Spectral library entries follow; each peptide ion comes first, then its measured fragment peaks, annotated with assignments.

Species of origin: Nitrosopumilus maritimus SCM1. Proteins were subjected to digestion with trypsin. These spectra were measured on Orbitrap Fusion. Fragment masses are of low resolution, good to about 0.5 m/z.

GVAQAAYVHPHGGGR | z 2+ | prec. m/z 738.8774
129.06 122 a2
157.08 113 b2
228.15 155 b3
299.24 97
346.16 179 y4
410.24 132 b5-NH3
466.25 92 y5-NH3
470.26 89 a6
483.24 118 y5
498.22 110 b6
561.20 194
561.72 128
580.33 999 y6
581.30 171 y6 13C
616.79 117
617.34 96
625.45 110 y12++
653.45 115
660.84 322 y13++
661.37 399 b7
662.13 92
706.06 107
717.43 650 y7
718.49 194 y7 13C
721.30 97
730.32 180
741.37 91
816.48 279 y8
817.44 162 y8 13C
869.46 138 a9
897.53 293 b9
898.47 134 b9 13C
979.53 662 y9
980.56 204 y9 13C
1050.55 469 y10
1051.61 207 y10 13C
1121.58 449 y11
1122.63 193 y11 13C
1249.76 89 y12
1320.73 163 y13
Match probability: 0.99